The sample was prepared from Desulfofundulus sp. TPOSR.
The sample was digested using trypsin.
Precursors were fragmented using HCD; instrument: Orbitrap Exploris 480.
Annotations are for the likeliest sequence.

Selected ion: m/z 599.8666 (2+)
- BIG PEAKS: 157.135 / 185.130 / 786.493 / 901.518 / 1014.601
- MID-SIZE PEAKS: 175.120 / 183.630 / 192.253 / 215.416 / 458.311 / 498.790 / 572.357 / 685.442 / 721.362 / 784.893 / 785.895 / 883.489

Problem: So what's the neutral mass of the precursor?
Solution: 1197.719 Da, obtained as 2 × (m/z − 1.00728).

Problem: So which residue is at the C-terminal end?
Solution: Arginine, written R.

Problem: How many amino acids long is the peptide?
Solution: 11 residues.

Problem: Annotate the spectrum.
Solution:
- 175.120: y1
- 458.311: y4
- 572.357: y5
- 685.442: y6
- 786.493: y7
- 901.518: y8
- 1014.601: y9
- 185.130: b2
- 157.135: a2

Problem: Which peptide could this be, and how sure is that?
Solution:
- AILDTLNGLIR, 99%

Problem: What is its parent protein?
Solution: Uncharacterized 2Fe-2 and 4Fe-4S clusters-containing protein, contains DUF4445 domain (SAMN02745219_00701, A0A1M6CJC2, Desulfofundulus thermosubterraneus), residues 192 to 202.

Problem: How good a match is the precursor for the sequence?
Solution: Compared with the calculated m/z (599.8613), the error amounts to +8.8 ppm.

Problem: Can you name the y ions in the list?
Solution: y1, y4, y5, y6, y7, y8 and y9.

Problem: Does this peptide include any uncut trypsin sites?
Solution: No missed sites.